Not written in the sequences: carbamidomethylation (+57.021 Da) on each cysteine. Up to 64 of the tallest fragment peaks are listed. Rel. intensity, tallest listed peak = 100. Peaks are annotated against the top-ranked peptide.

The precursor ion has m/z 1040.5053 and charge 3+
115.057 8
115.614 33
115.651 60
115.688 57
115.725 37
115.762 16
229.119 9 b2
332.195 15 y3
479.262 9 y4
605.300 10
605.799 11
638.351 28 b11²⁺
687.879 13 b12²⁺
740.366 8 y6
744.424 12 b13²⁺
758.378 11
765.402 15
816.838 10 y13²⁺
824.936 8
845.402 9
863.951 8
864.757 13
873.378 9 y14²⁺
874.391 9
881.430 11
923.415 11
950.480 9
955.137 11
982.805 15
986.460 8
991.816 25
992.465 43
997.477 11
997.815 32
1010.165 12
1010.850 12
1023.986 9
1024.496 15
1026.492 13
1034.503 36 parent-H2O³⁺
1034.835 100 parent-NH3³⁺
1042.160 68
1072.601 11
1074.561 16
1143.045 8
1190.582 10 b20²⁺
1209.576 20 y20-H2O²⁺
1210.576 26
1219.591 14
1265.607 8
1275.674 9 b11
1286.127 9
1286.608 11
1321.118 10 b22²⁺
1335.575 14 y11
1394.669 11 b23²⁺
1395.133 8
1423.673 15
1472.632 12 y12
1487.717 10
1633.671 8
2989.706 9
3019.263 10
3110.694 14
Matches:
1. EVLADRPLFPHVLCHNCAVEFNFGQK + a sodium ion in place of a proton (+21.982 Da) (site open) (0.40)
Neutral mass: 3118.494 Da

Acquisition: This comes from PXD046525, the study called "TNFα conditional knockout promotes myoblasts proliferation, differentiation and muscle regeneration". Sample: Mus musculus. Conditions of this sample: material: primary myoblasts; genotype: floxed control (Tnf flox); time: 2 days differentiation; extract: nuclear protein fraction. Digested with trypsin. The peptide ions were fragmented by HCD; the mass spectrometer was Orbitrap Exploris 480.